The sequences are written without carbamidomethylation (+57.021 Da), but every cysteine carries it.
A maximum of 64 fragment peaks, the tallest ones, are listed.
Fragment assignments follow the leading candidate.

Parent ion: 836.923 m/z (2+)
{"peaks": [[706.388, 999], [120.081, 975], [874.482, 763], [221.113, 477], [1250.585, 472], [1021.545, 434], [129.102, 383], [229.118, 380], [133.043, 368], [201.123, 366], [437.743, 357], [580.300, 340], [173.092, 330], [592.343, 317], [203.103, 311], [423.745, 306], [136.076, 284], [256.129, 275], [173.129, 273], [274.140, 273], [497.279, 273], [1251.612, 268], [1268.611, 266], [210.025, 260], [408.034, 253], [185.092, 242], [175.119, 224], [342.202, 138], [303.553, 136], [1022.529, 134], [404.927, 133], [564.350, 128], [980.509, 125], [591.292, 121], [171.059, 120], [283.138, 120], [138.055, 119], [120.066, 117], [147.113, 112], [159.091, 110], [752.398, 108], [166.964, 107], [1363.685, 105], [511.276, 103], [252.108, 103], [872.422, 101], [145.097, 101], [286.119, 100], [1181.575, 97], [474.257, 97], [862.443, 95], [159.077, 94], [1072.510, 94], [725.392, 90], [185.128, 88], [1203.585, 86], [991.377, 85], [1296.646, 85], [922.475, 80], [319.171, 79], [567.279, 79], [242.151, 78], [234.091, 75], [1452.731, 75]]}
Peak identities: y(1) = 120.066, immonium F = 120.081, immonium C(cam) = 133.043, int. AT-28 = 145.097, int. AT = 173.092, int. LA = 185.128, a(2) = 201.123, y(2)-18 = 203.103, y(2) = 221.113, b(2) = 229.118, int. HN = 252.108, y(3)-18 = 274.140, int. NPA = 283.138, b(3) = 342.202, b(8)^2+ = 437.743, y(5)-18 = 474.257, b(9)^2+ = 511.276, a(5) = 564.350, b(10)^2+ = 591.292, b(5) = 592.343, b(6) = 706.388, b(8) = 874.482, b(9) = 1021.545, b(10) = 1181.575, b(11) = 1268.611, b(12)-18 = 1363.685, b(13) = 1452.731
First choice: VELLHNPAFCSLATT, 99%
Mods: only the fixed ones
Monoisotopic mass: 1671.8290 Da
Intensity explained: 56%
Bonds covered: 10 of 14
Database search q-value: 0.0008
Source protein: Complement C3 (C3, P01024)
Protein positions: 864-878
Organism: Homo sapiens
Order taken from the database: V1-E2, L4-H5, P7-A8, L12-A13

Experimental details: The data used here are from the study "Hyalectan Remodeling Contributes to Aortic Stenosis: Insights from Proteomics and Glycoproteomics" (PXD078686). Species of origin: Homo sapiens. The sample: material: aortic valve leaflet; extract: 4 M guanidine hydrochloride extract (core matrisome), deglycosylated. Enzyme used for proteolysis: trypsin. The instrument was Q Exactive HF, and the fragmentation method was HCD.